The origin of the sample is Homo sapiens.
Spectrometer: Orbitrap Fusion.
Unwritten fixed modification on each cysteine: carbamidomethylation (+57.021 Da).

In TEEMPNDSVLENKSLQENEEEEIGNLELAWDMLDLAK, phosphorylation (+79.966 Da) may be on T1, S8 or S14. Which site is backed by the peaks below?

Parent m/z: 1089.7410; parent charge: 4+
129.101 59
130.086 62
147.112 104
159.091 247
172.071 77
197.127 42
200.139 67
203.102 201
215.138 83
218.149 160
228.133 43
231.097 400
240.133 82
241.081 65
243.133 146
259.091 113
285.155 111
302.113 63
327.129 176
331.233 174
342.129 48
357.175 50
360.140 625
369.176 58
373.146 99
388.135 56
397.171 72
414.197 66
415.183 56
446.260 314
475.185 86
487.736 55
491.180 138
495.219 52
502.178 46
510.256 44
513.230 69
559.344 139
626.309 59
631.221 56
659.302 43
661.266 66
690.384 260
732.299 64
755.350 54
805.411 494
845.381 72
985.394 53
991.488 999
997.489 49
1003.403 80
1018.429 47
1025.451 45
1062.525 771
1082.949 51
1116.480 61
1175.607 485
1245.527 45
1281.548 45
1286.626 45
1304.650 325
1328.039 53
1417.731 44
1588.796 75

The site that agrees with b9 at 1003.403, b10 at 1116.480 and b11 at 1245.527 is S14 and not S8. Judged by b2 at 231.097, b3 at 360.140 and b4 at 491.180, the fit is to S14 and not to T1. With the modification at S14, the peptide reads TEEMPNDSVLENKS[Phospho]LQENEEEEIGNLELAWDMLDLAK.

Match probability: 95%
What each peak is: 147.11 [y1] | 218.15 [y2] | 331.23 [y3] | 446.26 [y4] | 559.34 [y5] | 690.38 [y6] | 805.41 [y7] | 991.49 [y8] | 1062.53 [y9] | 1175.61 [y10] | 1304.65 [y11] | 1417.73 [y12] | 1588.80 [y14] | 231.10 [b2] | 360.14 [b3] | 491.18 [b4] | 1003.40 [b9] | 1116.48 [b10] | 1245.53 [b11] | 1328.04 [b22 2+] | 129.10 [y1-H2O] | 130.09 [y1-NH3] | 200.14 [y2-H2O] | 487.74 [y8-NH3 2+] | 342.13 [b3-H2O] | 985.39 [b9-H2O] | 203.10 [a2] | 172.07 [GN internal] | 215.14 [LE-CO internal] | 228.13 [NL internal] | 241.08 [EE-H2O internal] | 243.13 [LE internal] | 259.09 [EE internal] | 285.16 [IGN internal] | 302.11 [WD internal] | 327.13 [PND internal] | 357.18 [LEN internal] | 373.15 [AWD internal] | 388.14 [EEE internal] | 414.20 [EIGN internal] | 475.19 [DMLD internal] | 502.18 [ENEE internal] | 513.23 [PNDSV internal] | 626.31 [PNDSVL internal] | 159.09 [immonium W]